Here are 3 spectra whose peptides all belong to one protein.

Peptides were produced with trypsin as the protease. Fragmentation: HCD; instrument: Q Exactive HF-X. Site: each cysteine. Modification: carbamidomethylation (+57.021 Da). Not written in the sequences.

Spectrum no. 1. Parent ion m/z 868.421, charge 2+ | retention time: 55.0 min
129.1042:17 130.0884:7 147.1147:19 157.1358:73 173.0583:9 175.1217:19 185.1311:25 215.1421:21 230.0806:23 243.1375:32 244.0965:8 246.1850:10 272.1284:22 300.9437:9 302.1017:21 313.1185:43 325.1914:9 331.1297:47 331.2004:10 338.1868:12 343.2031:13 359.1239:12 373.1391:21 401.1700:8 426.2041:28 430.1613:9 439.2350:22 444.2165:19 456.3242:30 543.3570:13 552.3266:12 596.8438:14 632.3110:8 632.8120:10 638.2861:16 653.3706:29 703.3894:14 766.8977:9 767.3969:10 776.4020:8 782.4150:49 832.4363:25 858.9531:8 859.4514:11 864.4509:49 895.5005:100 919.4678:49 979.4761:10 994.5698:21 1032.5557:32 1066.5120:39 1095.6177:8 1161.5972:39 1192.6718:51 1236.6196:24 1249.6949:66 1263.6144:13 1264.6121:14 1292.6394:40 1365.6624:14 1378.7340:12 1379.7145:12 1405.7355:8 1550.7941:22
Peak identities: y1-H2O (129.1042), y1-NH3 (130.0884), y1 (147.1147), b2 (230.0806), y2 (246.1850), b3-H2O (313.1185), b3 (331.1297), b4-H2O (426.2041), b4 (444.2165), y4 (456.3242), y5 (543.3570), y6 (703.3894), y7 (832.4363), y8 (919.4678), y9 (1032.5557), y10 (1161.5972), y11 (1292.6394), y12 (1405.7355)
Call: DNTLMELSECSPIVK, probability 0.90
Probably co-isolated: VDGVEGISDPTGMFGVR, charge 2, m/z 868.43; its peaks: y1 (175.1217), b3 (272.1284), y7 (767.3969), y8 (864.4509), y9 (979.4761), y10 (1066.5120), y12 (1236.6196), y13 (1365.6624)

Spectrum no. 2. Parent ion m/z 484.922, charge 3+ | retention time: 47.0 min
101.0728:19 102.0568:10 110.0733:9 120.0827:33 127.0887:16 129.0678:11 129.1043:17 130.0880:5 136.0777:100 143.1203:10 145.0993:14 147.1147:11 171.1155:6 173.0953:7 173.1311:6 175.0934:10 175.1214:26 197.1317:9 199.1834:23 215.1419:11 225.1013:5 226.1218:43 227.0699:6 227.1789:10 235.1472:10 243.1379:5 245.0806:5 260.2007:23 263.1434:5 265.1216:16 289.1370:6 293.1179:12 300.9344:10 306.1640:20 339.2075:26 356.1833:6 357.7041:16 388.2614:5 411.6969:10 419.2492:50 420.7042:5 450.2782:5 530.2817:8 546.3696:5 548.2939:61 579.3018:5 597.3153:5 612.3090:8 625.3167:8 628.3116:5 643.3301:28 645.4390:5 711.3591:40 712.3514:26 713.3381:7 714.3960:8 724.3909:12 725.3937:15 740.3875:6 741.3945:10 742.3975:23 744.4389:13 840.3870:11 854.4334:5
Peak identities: Imm-E (102.0568), Imm-H (110.0733), Imm-F (120.0827), Imm-Y (136.0777), int. LG-CO (143.1203), int. LG (171.1155), y1 (175.1214), int. EI-CO (215.1419), int. HS (225.1013), int. VY-CO (235.1472), int. EI (243.1379), int. VY (263.1434), int. YE-CO (265.1216), y2-NH3 (289.1370), int. YE (293.1179), y2 (306.1640), y5(2+) (356.1833), y3 (419.2492), y4-H2O (530.2817), y4 (548.2939), b6-H2O (625.3167), b6 (643.3301), y5 (711.3591), b7-H2O (724.3909), b7 (742.3975)
Call: FTHSLGVYEIMR, probability 0.99

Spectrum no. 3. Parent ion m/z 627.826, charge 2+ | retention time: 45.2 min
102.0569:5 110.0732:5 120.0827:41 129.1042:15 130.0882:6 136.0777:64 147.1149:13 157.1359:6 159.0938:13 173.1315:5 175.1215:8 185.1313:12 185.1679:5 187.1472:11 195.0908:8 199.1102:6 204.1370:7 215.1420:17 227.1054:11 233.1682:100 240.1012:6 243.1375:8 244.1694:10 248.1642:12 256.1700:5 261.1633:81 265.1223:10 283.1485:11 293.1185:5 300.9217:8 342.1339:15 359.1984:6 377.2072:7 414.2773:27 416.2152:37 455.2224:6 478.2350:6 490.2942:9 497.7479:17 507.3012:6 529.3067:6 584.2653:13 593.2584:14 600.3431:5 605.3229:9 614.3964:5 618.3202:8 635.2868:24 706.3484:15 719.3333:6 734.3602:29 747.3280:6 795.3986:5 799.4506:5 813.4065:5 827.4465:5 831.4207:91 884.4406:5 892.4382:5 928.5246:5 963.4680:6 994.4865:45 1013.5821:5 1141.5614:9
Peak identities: Imm-E (102.0569), Imm-F (120.0827), y1-H2O (129.1042), y1-NH3 (130.0882), Imm-Y (136.0777), y1 (147.1149), int. PE-CO (199.1102), int. IE-CO (215.1420), int. PE (227.1054), a2 (233.1682), int. IE (243.1375), y2 (248.1642), b2 (261.1633), int. PED (342.1339), y3-H2O (359.1984), y3 (377.2072), y7(2+) (416.2152), int. PEDI (455.2224), y4 (490.2942), y8(2+) (497.7479), int. PEDIE (584.2653), y5 (605.3229), y6 (734.3602), y7-H2O (813.4065), y7 (831.4207), y8 (994.4865), y9 (1141.5614)
Call: IFYPEDIETK, probability 0.99

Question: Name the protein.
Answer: HD domain-containing protein (ywfO, A0A1D2L269, Brochothrix thermosphacta).

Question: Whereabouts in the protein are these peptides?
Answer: FTHSLGVYEIMR (59-70), DNTLMELSECSPIVK (380-394), IFYPEDIETK (406-415).

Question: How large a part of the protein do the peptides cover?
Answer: In residues: 37 of 436, or 8%.